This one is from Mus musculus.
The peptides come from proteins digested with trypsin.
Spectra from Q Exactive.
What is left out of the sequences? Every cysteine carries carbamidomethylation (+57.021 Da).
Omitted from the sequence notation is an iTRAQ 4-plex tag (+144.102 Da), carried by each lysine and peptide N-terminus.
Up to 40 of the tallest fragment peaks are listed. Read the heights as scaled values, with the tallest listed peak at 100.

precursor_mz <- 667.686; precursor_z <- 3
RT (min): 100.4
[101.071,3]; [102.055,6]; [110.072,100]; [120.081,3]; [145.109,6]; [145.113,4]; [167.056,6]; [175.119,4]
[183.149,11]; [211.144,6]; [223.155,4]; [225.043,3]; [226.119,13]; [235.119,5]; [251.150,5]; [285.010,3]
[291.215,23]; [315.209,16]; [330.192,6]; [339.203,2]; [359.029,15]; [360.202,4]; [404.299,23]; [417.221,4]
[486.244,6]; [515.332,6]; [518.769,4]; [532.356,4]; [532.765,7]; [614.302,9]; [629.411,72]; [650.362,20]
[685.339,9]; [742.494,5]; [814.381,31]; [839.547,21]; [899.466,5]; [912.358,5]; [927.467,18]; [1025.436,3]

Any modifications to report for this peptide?
Yes, list phosphorylation on S4.

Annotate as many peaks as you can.
291.215 y1, 404.299 y2, 532.356 y3, 629.411 y4, 315.209 y4 2+, 742.494 y5, 839.547 y6, 360.202 b2, 417.221 b3, 912.358 b7, 1025.436 b8, 515.332 y3-NH3, 486.244 b4-H3PO4, 614.302 b5-H3PO4, 685.339 b6-H3PO4, 814.381 b7-H3PO4, 927.467 b8-H3PO4, 532.765 b9-H3PO4 2+, 183.149 PL-CO internal, 211.144 PL internal, 223.155 LH-CO internal, 226.119 PQ internal, 235.119 HP internal, 251.150 LH internal, 339.203 LPQ internal, 101.071 imm Q, 102.055 imm E, 110.072 imm H, 145.109 intact tag

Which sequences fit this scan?
- SQGS[Phospho]QAELHPLPQLK 99%